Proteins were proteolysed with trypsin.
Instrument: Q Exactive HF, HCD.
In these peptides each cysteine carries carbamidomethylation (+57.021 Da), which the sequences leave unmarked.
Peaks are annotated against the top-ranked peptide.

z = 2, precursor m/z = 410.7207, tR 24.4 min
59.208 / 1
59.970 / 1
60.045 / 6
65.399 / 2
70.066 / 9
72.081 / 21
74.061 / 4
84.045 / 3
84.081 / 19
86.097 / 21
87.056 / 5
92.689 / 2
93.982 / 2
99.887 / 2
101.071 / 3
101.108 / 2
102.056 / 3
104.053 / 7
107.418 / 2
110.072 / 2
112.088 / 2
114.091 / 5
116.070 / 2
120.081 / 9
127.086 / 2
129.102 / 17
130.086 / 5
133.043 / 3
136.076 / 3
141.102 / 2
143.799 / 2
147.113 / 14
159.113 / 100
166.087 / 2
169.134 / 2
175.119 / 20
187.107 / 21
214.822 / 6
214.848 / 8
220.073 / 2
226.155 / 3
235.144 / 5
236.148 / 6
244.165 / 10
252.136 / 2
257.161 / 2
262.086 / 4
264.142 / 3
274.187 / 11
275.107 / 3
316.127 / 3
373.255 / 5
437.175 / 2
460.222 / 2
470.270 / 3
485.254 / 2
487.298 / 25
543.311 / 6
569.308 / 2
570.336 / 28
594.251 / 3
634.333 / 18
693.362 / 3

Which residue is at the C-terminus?
Residue: arginine (R).

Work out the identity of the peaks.
175.119 y1+ +R, 274.187 y2+ +V, 373.255 y3+ +V, 487.298 y4+ +N, 634.333 y5+ +M[+15.9949], 187.107 b2+ +SV, 257.161 y2-NH3+, 470.270 y4-NH3+, 570.336 y5-CH4SO+, 60.045 a1+, 159.113 a2+, 262.086 internal M[+15.9949]N, 460.222 internal VM[+15.9949]NV, 72.081 imm. V, 87.056 imm. N, 104.053 imm. M, 112.088 imm. R-NH3

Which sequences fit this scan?
SVM[+15.9949]NVVR - 99%